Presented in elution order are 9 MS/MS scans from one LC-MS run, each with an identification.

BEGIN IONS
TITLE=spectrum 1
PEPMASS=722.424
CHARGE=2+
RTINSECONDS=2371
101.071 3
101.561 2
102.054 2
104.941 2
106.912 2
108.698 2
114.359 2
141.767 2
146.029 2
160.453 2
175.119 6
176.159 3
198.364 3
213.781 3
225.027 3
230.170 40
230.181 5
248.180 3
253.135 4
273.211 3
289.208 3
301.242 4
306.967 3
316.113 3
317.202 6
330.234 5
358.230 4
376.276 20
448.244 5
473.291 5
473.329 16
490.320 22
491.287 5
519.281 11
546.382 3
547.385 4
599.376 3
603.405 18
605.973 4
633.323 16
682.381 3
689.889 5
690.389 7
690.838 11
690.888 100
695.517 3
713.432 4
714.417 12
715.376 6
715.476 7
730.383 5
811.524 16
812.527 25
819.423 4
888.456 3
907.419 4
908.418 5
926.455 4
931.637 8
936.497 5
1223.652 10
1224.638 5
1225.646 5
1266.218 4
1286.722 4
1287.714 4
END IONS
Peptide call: (+229.16)-SMANPPAAVK(+229.16) (confidence 99%)
Matched intensity: 24%; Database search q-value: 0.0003; Taxon: Felis catus
Peak identities:
376.28 y1
546.38 y3
811.52 y6
317.20 b1
448.24 b2
519.28 b3
633.32 b4
289.21 a1
491.29 a3
230.17 tag ion

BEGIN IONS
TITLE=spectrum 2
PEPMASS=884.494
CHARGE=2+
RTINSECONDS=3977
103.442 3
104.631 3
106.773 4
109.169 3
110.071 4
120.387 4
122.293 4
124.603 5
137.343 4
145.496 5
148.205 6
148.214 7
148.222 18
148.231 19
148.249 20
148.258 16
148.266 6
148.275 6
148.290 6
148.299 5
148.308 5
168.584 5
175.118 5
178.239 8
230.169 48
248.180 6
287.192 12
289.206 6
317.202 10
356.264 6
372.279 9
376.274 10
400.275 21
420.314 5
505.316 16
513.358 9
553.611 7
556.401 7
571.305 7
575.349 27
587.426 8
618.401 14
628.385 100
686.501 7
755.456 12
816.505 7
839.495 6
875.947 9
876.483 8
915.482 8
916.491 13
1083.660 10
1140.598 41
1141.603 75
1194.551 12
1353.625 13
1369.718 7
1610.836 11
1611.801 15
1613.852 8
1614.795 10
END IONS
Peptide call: (+229.16)-GLLDPQC(+57.02)HLEK(+229.16) (confidence 99%)
Matched intensity: 40%; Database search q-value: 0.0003; Taxon: Felis catus
Peak identities:
376.27 y1
505.32 y2
618.40 y3
755.46 y4
915.48 y5
1140.60 y7
287.19 b1
400.28 b2
513.36 b3
628.39 b4
372.28 a2
110.07 imm(H)
230.17 tag ion

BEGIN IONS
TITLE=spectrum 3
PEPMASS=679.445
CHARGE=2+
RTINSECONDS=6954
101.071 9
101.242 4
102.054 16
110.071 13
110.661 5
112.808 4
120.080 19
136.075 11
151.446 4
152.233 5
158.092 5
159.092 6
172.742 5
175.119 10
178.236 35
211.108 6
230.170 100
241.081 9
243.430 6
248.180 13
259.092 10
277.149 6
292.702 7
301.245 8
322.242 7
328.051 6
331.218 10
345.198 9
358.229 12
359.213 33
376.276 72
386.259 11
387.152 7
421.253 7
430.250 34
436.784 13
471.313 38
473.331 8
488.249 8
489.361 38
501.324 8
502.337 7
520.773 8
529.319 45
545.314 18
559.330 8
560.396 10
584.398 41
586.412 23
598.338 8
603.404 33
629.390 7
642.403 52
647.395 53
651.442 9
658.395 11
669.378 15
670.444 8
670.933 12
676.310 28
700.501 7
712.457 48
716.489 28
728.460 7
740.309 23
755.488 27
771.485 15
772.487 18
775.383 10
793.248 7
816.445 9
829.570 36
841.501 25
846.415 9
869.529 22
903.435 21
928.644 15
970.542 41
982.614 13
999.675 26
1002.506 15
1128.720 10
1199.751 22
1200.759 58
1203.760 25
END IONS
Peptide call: (+229.16)-EAVLLNLK(+229.16) (confidence 99%)
Matched intensity: 40%; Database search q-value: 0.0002; Taxon: Felis catus
Peak identities:
376.28 y1
489.36 y2
603.40 y3
716.49 y4
829.57 y5
928.64 y6
999.68 y7
359.21 b1
430.25 b2
529.32 b3
642.40 b4
755.49 b5
869.53 b6
982.61 b7
331.22 a1
501.32 a3
670.44 precursor-H2O^2
670.93 precursor-NH3^2
102.05 imm(E)
230.17 tag ion

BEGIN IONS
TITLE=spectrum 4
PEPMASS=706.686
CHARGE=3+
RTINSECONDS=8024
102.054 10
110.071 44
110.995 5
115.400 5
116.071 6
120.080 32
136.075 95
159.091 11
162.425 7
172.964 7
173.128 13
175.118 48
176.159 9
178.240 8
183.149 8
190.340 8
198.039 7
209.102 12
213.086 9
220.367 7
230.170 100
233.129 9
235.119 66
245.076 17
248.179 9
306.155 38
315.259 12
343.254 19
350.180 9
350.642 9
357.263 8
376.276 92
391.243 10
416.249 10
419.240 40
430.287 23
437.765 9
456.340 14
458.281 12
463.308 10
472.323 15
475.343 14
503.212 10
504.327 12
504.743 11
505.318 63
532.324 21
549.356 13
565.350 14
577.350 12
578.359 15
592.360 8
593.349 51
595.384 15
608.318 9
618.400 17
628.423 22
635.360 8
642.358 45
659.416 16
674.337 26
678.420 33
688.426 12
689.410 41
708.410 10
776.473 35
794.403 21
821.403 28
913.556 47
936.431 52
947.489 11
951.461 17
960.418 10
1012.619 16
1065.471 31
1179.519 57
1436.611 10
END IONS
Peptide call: (+229.16)-WEEFDENYASLEK(+229.16) (confidence 99%)
Matched intensity: 38%; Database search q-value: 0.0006; Taxon: Felis catus
Peak identities:
376.28 y1
505.32 y2
618.40 y3
776.47 y5
416.25 b1
674.34 b3
821.40 b4
936.43 b5
1065.47 b6
1179.52 b7
102.05 imm(E)
120.08 imm(F)
136.08 imm(Y)
159.09 imm(W)
230.17 tag ion

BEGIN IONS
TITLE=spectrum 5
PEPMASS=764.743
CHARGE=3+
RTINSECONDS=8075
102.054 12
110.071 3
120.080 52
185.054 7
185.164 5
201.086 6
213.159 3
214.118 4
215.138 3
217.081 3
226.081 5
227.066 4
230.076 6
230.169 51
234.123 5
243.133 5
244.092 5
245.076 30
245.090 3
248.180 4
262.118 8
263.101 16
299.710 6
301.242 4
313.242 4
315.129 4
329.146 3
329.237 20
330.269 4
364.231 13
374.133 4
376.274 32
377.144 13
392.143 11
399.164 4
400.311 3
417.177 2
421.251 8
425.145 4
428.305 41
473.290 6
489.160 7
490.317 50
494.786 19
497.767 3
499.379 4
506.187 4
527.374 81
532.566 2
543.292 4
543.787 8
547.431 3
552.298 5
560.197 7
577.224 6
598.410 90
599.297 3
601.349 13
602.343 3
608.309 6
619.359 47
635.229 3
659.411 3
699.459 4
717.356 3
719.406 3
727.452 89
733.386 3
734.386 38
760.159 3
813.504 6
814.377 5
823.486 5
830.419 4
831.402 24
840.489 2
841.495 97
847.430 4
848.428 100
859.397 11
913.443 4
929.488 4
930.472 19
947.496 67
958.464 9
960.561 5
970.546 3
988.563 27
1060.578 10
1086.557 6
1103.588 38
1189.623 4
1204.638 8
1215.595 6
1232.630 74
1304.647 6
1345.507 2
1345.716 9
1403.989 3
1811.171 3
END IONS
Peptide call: (+229.16)-VVVAENFDEIVNDENK(+229.16) (confidence 99%)
Matched intensity: 87%; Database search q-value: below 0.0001; Taxon: Felis catus
Peak identities:
376.27 y1
490.32 y2
619.36 y3
734.39 y4
848.43 y5
947.50 y6
1060.58 y7
1189.62 y8
1304.65 y9
329.24 b1
428.31 b2
527.37 b3
598.41 b4
727.45 b5
841.50 b6
988.56 b7
1103.59 b8
1232.63 b9
1345.72 b10
473.29 y2-NH3
601.35 y3-H2O
717.36 y4-NH3
830.42 y5-H2O
831.40 y5-NH3
929.49 y6-H2O
930.47 y6-NH3
823.49 b6-H2O
970.55 b7-H2O
1086.56 b8-NH3
1215.60 b9-NH3
301.24 a1
400.31 a2
499.38 a3
699.46 a5
813.50 a6
1204.64 a9
185.16 internal-IV-CO
201.09 internal-AE
213.16 internal-IV
214.12 internal-VN
215.14 internal-EI-CO
217.08 internal-DE-CO
226.08 internal-EN-H2O
227.07 internal-DE-H2O
230.08 internal-ND
234.12 internal-NF-CO
243.13 internal-EI
244.09 internal-EN
245.08 internal-DE
262.12 internal-NF
263.10 internal-FD
315.13 internal-AEN
329.15 internal-VND
374.13 internal-FDE-H2O
377.14 internal-NFD
392.14 internal-FDE
506.19 internal-ENFD
102.05 imm(E)
120.08 imm(F)
230.17 tag ion

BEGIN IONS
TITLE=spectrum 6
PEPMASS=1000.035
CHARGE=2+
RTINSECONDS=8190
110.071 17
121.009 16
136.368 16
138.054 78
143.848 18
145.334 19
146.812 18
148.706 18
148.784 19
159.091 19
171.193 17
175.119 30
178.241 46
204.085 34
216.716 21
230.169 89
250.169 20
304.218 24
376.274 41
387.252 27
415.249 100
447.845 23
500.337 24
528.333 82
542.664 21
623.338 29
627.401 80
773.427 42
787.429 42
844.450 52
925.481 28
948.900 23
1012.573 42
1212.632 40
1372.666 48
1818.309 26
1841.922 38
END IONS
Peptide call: (+229.16)-GQLVC(+57.02)GPVGEGLLWER (confidence 90%)
Matched intensity: 51%; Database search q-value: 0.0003; Taxon: Felis catus
Peak identities:
175.12 y1
773.43 y6
1212.63 y11
1372.67 y12
415.25 b2
528.33 b3
627.40 b4
787.43 b5
844.45 b6
387.25 a2
500.34 a3
159.09 imm(W)
230.17 tag ion

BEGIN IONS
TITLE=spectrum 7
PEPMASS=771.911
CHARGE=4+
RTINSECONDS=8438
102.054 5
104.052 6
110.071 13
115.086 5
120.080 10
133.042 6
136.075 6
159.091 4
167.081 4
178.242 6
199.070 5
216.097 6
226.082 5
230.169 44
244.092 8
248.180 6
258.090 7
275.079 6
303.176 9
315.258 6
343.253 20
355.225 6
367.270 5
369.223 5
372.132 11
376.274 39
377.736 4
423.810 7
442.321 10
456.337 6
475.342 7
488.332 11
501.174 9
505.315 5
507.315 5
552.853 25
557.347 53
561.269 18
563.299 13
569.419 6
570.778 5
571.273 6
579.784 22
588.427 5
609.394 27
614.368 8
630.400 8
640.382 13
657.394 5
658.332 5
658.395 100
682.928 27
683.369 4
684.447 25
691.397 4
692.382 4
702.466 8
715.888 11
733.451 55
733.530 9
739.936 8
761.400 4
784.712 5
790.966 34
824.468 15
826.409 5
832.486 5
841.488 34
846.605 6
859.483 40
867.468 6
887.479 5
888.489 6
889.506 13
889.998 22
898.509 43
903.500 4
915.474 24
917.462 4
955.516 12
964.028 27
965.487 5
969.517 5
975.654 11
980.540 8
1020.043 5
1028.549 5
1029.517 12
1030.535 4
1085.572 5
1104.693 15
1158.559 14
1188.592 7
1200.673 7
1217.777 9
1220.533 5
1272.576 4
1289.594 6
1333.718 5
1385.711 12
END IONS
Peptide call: (+229.16)-IVDTPC(+57.02)NEMNTDTFLEEIK(+229.16)K(+229.16) (confidence 99%)
Matched intensity: 68%; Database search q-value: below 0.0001
Peak identities:
376.27 y1
733.53 y2
367.27 y2^2
846.61 y3
423.81 y3^2
975.65 y4
488.33 y4^2
1104.69 y5
552.85 y5^2
1217.78 y6
609.39 y6^2
682.93 y7^2
733.45 y8^2
790.97 y9^2
841.49 y10^2
898.51 y11^2
964.03 y12^2
1028.55 y13^2
1085.57 y14^2
343.25 b1
442.32 b2
557.35 b3
658.40 b4
915.47 b6
1029.52 b7
1158.56 b8
1289.59 b9
832.49 y10-H2O^2
889.51 y11-H2O^2
890.00 y11-NH3^2
955.52 y12-NH3^2
1020.04 y13-NH3^2
640.38 b4-H2O
1272.58 b9-NH3
315.26 a1
630.40 a4
887.48 a6
216.10 internal-NT
226.08 internal-NE-H2O
244.09 internal-NE
258.09 internal-PC(+57.02)
275.08 internal-C(+57.02)N
372.13 internal-PC(+57.02)N
501.17 internal-PC(+57.02)NE
102.05 imm(E)
104.05 imm(M)
120.08 imm(F)
133.04 imm(C(cam))
230.17 tag ion

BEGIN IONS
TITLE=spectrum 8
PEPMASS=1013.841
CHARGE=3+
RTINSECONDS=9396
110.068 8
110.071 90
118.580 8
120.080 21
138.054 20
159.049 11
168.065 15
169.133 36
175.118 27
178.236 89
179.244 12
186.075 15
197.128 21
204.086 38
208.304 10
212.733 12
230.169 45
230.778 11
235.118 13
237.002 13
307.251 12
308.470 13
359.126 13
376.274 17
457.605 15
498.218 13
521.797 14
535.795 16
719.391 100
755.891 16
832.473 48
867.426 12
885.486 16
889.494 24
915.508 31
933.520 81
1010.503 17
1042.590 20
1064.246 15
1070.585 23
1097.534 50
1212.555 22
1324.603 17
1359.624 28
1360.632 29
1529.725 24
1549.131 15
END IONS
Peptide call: (+229.16)-FNLDLTHPVEDGIFDSGNFEQFLR (confidence 90%)
Matched intensity: 63%; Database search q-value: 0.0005; Taxon: Felis catus
Peak identities:
175.12 y1
1010.50 y8
1097.53 y9
1212.56 y10
1359.62 y11
1529.73 y13
719.39 b4
832.47 b5
933.52 b6
1070.59 b7
535.80 b7^2
755.89 b11^2
915.51 b6-H2O
1042.59 a7
169.13 internal-PV-CO
197.13 internal-PV
235.12 internal-HP
498.22 internal-PVEDG
110.07 imm(H)
120.08 imm(F)
230.17 tag ion
1360.63 y11 M+1

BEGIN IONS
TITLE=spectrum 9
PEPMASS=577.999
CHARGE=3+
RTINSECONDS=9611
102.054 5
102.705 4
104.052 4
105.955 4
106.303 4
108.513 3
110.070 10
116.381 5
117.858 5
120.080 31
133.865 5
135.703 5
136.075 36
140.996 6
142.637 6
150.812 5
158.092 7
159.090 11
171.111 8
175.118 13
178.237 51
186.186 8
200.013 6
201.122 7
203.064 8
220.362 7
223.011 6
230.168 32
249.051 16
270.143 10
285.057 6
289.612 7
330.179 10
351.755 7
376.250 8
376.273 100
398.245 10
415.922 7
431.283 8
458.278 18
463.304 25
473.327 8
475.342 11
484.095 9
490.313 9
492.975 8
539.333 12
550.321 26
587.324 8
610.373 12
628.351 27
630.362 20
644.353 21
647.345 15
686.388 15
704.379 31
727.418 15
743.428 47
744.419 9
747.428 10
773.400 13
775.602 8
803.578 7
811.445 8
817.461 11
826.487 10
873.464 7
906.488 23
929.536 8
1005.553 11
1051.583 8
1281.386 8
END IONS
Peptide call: (+229.16)-LDWVYVVPWGIR (confidence 99%)
Matched intensity: 28%; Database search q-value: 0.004; Taxon: Felis catus
Peak identities:
175.12 y1
628.35 y5
727.42 y6
826.49 y7
458.28 b2
644.35 b3
743.43 b4
906.49 b5
1005.55 b6
158.09 y1-NH3
136.08 imm(Y)
159.09 imm(W)
230.17 tag ion

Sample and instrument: The biological material was derived from Felis catus. Sample conditions: material: kidney cortex. The digestion used trypsin. Acquisition instrument: Orbitrap Fusion Lumos.